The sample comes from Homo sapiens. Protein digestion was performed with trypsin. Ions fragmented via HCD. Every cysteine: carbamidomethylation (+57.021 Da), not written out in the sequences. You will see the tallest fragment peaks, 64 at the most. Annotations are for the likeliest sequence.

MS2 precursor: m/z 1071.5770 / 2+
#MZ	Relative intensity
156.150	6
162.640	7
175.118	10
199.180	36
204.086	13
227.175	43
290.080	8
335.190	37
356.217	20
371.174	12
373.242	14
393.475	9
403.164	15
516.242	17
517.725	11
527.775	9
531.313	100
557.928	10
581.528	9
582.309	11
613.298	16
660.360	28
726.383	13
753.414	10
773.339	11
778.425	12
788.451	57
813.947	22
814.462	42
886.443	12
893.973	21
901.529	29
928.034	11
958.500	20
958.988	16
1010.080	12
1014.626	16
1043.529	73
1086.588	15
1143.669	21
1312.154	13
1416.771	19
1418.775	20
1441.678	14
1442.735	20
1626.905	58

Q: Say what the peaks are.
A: 199.180 -> a2, 227.175 -> b2, 290.080 -> internal EC, 335.190 -> y3, 356.217 -> b3, 371.174 -> internal CPI, 403.164 -> internal LEC, 516.242 -> b4, 531.313 -> y5, 613.298 -> b5, 660.360 -> y6, 726.383 -> b6, 788.451 -> y7, 813.947 -> y14^2, 893.973 -> y15^2, 901.529 -> y8, 958.500 -> y16^2, 1014.626 -> y9, 1143.669 -> y10, 1416.771 -> y12, 1626.905 -> y14

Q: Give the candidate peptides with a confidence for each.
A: ILECPICLELIKEPVSTK - 99%

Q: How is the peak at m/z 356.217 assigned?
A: Peak at m/z 356.217, assigned b3: the first 3 residues (ILE), charge 1+.